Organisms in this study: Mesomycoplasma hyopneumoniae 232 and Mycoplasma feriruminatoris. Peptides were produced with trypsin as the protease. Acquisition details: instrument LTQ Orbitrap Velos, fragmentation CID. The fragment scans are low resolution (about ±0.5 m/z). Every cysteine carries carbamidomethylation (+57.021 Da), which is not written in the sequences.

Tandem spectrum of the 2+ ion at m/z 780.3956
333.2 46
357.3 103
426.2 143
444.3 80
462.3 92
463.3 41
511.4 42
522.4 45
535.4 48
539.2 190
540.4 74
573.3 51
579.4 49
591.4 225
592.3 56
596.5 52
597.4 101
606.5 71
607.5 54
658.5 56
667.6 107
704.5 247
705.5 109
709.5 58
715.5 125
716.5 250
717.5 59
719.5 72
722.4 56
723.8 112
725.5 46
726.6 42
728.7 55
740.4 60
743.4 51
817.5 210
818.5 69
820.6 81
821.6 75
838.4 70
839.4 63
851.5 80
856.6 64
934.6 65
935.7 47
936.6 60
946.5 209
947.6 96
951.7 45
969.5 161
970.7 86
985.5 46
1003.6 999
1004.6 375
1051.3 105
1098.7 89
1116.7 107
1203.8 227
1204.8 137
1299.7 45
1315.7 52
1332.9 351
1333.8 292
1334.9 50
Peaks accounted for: [(333.2, "y3 +ADK"), (462.3, "y4 +E"), (591.4, "y5 +E"), (704.5, "y6 +L"), (817.5, "y7 +I"), (946.5, "y8 +E"), (1003.6, "y9 +G"), (1116.7, "y10 +I"), (1203.8, "y11 +S"), (1332.9, "y12 +E"), (723.8, "y13(2+) +I"), (357.3, "b3 +NIE"), (444.3, "b4 +S"), (743.4, "b7 +IGE"), (856.6, "b8 +I"), (969.5, "b9 +L"), (1098.7, "b10 +E"), (573.3, "y5-H2O"), (985.5, "y9-H2O"), (1315.7, "y12-NH3"), (426.2, "b4-H2O"), (539.2, "b5-H2O"), (596.5, "b6-H2O"), (597.4, "b6-NH3"), (725.5, "b7-H2O"), (951.7, "b9-H2O"), (592.3, "y5 isotope"), (705.5, "y6 isotope"), (818.5, "y7 isotope"), (947.6, "y8 isotope"), (970.7, "b9 isotope"), (1004.6, "y9 isotope"), (1204.8, "y11 isotope"), (1333.8, "y12 isotope")]
Candidate peptides:
1. NIESIGEILEEADK | 99%
Mods: none; Mass error: +2.6 ppm; Bonds covered: 11 of 13; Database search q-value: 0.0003; Source protein: Uncharacterized protein (mhp565, Q5ZZZ2); Residues: 383-396; Measured neutral mass: 1558.777 Da; Order not fixed by the main ion series: A12-K14